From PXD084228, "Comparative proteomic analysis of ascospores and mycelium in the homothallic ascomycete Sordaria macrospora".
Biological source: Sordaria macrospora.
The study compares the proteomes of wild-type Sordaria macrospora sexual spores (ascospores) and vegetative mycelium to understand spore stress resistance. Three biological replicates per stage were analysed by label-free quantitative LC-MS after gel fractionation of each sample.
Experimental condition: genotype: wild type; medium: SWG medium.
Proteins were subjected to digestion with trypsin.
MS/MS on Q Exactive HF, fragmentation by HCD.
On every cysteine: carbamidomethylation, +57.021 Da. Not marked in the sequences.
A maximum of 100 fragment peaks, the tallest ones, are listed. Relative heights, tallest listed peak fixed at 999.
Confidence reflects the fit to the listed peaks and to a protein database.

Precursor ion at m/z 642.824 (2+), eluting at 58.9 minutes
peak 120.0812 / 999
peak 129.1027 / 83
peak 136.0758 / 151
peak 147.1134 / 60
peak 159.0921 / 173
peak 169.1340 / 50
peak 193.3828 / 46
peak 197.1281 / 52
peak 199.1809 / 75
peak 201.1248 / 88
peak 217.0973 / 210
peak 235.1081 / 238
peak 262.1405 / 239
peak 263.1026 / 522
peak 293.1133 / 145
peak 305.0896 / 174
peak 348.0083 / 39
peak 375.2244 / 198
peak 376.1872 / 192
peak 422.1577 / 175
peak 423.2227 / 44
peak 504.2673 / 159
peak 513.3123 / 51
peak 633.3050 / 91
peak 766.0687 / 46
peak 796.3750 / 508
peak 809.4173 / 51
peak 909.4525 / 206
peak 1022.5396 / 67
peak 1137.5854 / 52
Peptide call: FDLLYEELDK - 99%
PTMs: none
Calculated mass: 1283.6285 Da
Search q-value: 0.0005
Protein match: EDE1 protein (SMACR_08160, A0A8S8ZCT8)
Location: 308-317
Protein's organism: Sordaria macrospora
Measured neutral mass: 1283.633 Da
Stretches of unproven order: F1-D2
Assignments: 120.08 [immonium F], 129.10 [y1-H2O], 136.08 [immonium Y], 147.11 [y1], 235.11 [a2], 262.14 [y2], 263.10 [b2], 293.11 [internal YE], 375.22 [y3], 376.19 [b3], 422.16 [internal YEE], 504.27 [y4], 633.31 [y5], 796.38 [y6], 909.45 [y7], 1022.54 [y8]